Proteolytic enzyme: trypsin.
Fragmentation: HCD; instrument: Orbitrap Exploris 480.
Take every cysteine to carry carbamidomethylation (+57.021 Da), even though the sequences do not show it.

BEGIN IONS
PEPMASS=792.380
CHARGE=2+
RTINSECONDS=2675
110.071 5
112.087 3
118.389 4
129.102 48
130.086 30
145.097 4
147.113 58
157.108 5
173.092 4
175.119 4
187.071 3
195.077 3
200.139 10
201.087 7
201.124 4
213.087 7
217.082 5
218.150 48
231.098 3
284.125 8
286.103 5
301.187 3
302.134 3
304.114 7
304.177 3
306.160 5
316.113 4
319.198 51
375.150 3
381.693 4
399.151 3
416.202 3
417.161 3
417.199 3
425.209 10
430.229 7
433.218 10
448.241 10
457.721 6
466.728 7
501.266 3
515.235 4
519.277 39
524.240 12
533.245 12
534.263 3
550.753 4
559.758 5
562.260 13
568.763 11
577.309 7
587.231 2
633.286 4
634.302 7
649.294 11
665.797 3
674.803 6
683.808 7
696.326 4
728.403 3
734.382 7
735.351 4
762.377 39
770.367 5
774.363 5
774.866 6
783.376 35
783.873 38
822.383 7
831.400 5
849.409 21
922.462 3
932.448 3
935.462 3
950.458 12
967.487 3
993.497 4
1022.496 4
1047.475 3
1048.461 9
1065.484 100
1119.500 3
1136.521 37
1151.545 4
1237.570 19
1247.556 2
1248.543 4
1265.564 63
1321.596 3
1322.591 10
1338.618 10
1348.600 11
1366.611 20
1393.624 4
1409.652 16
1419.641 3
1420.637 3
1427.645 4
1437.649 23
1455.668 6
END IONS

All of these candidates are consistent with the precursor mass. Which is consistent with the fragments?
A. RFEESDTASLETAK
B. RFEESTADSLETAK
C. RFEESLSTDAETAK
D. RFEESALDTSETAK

Candidate C. Matched fragment ions of the b and y series: 19 for A, 19 for B, 29 for C and 19 for D.

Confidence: confident
Assigned peaks: imm R-NH3 = 112.087, y1-H2O = 129.102, y1-NH3 = 130.086, int TA-CO = 145.097, y1 = 147.113, int TA = 173.092, int DA = 187.071, y2-H2O = 200.139, int AE = 201.087, y2-NH3 = 201.124, int ET-H2O = 213.087, int ES = 217.082, y2 = 218.150, int ET = 231.098, int AET-H2O = 284.125, int STD-H2O = 286.103, y3-H2O = 301.187, int AET = 302.134, int STD = 304.114, b2 = 304.177, int DAE = 316.113, y3 = 319.198, int STDA = 375.150, b7-H2O^2+ = 416.202, int TDAE = 417.161, int ESLS = 417.199, b7^2+ = 425.209, y4-H2O = 430.229, b3 = 433.218, y4 = 448.241, b8-H2O^2+ = 466.728, y5-H2O = 501.266, y5 = 519.277, b9-H2O^2+ = 524.240, b9^2+ = 533.245, a4 = 534.263, b10-H2O^2+ = 559.758, b4 = 562.260, b10^2+ = 568.763, b11^2+ = 633.286, y6 = 634.302, b5 = 649.294, b12-H2O^2+ = 674.803, b12^2+ = 683.808, a6 = 734.382, y7 = 735.351, b6 = 762.377, precursor-H2O^2+ = 783.376, precursor-NH3^2+ = 783.873, y8 = 822.383, b7-H2O = 831.400, b7 = 849.409, a8 = 922.462, b8-H2O = 932.448, y9 = 935.462, b8 = 950.458, y10 = 1022.496, b9-H2O = 1047.475, b9-NH3 = 1048.461, b9 = 1065.484, b10-NH3 = 1119.500, b10 = 1136.521, y11 = 1151.545, a11 = 1237.570, b11-H2O = 1247.556, b11-NH3 = 1248.543, b11 = 1265.564, a12 = 1338.618, b12-H2O = 1348.600, b12 = 1366.611, y13-H2O = 1409.652, b13-H2O = 1419.641, b13-H2O isotope = 1420.637, y13 = 1427.645, b13 = 1437.649